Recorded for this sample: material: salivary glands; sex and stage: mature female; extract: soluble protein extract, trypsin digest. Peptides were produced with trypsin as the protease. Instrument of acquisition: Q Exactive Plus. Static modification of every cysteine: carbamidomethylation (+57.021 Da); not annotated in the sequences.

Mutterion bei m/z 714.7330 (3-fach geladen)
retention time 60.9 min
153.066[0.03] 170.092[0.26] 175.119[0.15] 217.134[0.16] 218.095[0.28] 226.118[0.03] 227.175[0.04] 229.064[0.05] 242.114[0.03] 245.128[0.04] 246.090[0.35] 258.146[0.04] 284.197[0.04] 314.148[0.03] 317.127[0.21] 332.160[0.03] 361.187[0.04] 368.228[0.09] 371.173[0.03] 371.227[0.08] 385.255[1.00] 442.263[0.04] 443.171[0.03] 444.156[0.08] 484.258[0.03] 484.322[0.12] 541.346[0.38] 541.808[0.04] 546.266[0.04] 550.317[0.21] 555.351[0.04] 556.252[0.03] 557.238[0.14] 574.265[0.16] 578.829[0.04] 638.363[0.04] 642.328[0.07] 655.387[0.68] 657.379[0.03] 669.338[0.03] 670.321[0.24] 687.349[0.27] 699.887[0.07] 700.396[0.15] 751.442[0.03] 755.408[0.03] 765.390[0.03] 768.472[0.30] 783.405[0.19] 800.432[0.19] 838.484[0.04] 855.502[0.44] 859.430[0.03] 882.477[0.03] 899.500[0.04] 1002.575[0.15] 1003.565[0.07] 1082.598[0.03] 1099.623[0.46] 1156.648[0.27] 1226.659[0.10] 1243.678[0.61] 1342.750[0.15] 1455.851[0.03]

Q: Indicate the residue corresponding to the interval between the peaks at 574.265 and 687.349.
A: The gap is 113.084, which matches leucine or isoleucine (L/I), residue mass 113.084.

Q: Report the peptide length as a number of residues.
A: Peptide length = 21 residues.

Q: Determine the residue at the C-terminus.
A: Arginine, i.e. R.

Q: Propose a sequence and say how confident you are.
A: NMASGLLLVSGPFSLNGVPLR
Estimated confidence: confident
Alternative assignments: none close

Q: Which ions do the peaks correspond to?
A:
175.119 y1
217.134 int. PF-CO
218.095 a2
227.175 int. LL
229.064 b2-NH3
242.114 int. SGP
245.128 int. PF
246.090 b2
258.146 int. SGL
284.197 int. GLL
314.148 int. PFS-H2O
317.127 b3
332.160 int. PFS
368.228 y3-NH3
371.227 int. SGLL
385.255 y3
443.171 b5-H2O
444.156 b5-NH3
484.322 y4
541.346 y5
541.808 y10-NH3 2+
546.266 a6
550.317 y10 2+
556.252 b6-H2O
557.238 b6-NH3
574.265 b6
578.829 y11 2+
638.363 y6-NH3
655.387 y6
669.338 b7-H2O
670.321 b7-NH3
687.349 b7
751.442 y7-NH3
768.472 y7
783.405 b8-NH3
800.432 b8
838.484 y8-NH3
855.502 y8
882.477 b9-NH3
899.500 b9
1002.575 y9
1082.598 y10-NH3
1099.623 y10
1156.648 y11
1226.659 y12-NH3
1243.678 y12
1342.750 y13

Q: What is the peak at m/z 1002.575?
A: What appears at m/z 1002.575 is y9, namely the last 9 residues (FSLNGVPLR), charge 1+.

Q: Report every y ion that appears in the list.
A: y1, y3, y4, y5, y6, y7, y8, y9, y10, y11, y12 and y13.

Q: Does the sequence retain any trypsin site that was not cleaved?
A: Zero.

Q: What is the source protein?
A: Large ribosomal subunit protein eL6 (NEZAVI_LOCUS12975, A0A9P0HM39), residues 143 to 163.